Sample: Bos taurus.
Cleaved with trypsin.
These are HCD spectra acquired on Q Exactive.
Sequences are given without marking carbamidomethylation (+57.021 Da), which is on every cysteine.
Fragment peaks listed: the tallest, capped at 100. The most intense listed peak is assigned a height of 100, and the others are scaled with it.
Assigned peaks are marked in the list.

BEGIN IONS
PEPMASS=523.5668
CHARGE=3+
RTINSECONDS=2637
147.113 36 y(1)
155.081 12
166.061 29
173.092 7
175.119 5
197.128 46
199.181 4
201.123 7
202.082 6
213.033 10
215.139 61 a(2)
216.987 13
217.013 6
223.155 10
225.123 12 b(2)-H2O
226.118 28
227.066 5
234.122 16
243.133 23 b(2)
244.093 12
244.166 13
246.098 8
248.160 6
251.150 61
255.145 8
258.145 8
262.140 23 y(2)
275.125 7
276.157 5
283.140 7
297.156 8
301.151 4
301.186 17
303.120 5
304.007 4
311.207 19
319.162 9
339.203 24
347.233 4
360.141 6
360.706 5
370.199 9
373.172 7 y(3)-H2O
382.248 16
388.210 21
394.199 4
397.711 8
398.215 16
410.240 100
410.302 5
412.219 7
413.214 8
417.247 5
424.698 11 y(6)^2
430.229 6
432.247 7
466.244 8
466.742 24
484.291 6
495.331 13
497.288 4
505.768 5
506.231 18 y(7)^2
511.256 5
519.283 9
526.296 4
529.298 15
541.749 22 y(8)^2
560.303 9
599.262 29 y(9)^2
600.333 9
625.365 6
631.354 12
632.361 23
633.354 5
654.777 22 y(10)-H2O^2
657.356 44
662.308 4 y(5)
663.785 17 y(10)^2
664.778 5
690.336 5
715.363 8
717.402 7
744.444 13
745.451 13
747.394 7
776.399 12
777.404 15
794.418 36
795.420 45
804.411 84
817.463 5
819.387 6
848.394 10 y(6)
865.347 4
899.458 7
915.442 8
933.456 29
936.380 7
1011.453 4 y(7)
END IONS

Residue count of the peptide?
Number of residues: 12.

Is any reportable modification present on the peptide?
Nope.

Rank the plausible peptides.
1) ELEDAYWRDEDK - confident
Apparently also in the isolation window: LEGDLSLGDK (2+, m/z 523.77): y(3) 319.162, y(4) 432.247, y(6) 632.361, y(8) 804.411, y(9) 933.456